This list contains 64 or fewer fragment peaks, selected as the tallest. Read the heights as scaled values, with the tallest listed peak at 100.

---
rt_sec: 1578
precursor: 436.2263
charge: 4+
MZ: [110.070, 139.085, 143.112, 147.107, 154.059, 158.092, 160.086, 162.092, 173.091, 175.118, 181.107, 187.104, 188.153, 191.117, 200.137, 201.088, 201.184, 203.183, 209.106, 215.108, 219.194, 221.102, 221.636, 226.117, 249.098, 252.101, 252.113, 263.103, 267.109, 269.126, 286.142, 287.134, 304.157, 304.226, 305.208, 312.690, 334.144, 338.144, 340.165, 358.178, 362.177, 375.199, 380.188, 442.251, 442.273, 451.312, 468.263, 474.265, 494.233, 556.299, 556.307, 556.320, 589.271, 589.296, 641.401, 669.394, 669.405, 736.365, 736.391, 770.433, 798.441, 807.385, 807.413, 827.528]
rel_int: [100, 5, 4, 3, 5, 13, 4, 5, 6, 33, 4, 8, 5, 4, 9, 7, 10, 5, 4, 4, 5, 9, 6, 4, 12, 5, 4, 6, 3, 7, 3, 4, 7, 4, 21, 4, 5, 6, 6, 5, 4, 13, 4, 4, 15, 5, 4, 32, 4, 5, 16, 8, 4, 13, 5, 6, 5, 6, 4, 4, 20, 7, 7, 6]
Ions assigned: 175.118 [y1 +R]; 304.157 [y2 +E]; 375.199 [y3 +A]; 474.265 [y4 +V]; 589.296 [y5 +D]; 736.365 [y6 +F]; 807.413 [y7 +A]; 442.273 [b1 +[iTRAQ8plex]-H]; 221.636 [b1^2]; 556.320 [b2 +N]; 669.394 [b3 +L]; 798.441 [b4 +E]; 158.092 [y1-NH3]; 287.134 [y2-NH3]; 358.178 [y3-NH3]; 286.142 [y5-H2O^2]; 641.401 [a3]; 173.091 [int(AE-CO)]; 201.088 [int(AE)]; 249.098 [int(EH-H2O)]; 263.103 [int(FD)]; 267.109 [int(EH)]; 338.144 [int(EHA)]; 494.233 [int(NLEH)]; 110.070 [H immonium]
Top hit: [iTRAQ8plex]-HNLEHAFDVAER
Confidence: confident
Modifications: an iTRAQ 8-plex tag on the N-terminus; Chemical formula: C69[13C]7H116N23[15N]O23; Monoisotopic mass: 1740.8850 Da; Matched intensity: 60%; Protein match: Spectrin beta chain (SPTB, A0ABI8ABE0); Protein positions: 232-243; Organism: Felis catus; Precursor neutral mass: 1740.876 Da

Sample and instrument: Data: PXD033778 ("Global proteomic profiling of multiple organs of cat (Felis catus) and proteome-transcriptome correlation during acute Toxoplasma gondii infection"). Sample source (organism): Felis catus. Protein digestion was performed with trypsin. The peptides were measured on TripleTOF 5600.